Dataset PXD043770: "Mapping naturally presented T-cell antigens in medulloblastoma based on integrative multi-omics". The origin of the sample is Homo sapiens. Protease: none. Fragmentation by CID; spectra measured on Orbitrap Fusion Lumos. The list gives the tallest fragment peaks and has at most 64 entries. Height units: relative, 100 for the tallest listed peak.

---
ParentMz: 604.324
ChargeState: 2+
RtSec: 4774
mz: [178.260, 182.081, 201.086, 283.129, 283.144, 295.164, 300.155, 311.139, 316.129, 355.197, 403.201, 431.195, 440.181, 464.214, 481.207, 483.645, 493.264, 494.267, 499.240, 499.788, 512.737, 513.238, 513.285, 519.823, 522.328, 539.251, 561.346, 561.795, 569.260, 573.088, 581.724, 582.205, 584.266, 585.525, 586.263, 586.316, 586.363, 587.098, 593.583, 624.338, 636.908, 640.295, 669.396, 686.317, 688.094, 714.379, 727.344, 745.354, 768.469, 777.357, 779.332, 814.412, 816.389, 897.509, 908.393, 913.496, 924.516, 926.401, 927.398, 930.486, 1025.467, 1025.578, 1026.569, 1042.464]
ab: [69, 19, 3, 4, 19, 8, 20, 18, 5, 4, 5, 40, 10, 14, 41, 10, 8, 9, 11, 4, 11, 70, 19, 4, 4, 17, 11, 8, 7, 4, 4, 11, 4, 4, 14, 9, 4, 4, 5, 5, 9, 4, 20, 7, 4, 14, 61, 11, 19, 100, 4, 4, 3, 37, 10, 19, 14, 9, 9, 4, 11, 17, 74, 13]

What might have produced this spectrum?
#1 FYEVFKVLY 99%

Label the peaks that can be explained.
y1+ = 182.081, a2+ = 283.144, y2+ = 295.164, b2+ = 311.139, b3+ = 440.181, y4+ = 522.328, b4+ = 539.251, y5+ = 669.396, b5+ = 686.317, y6+ = 768.469, b6+ = 814.412, y7+ = 897.509, b8+ = 1026.569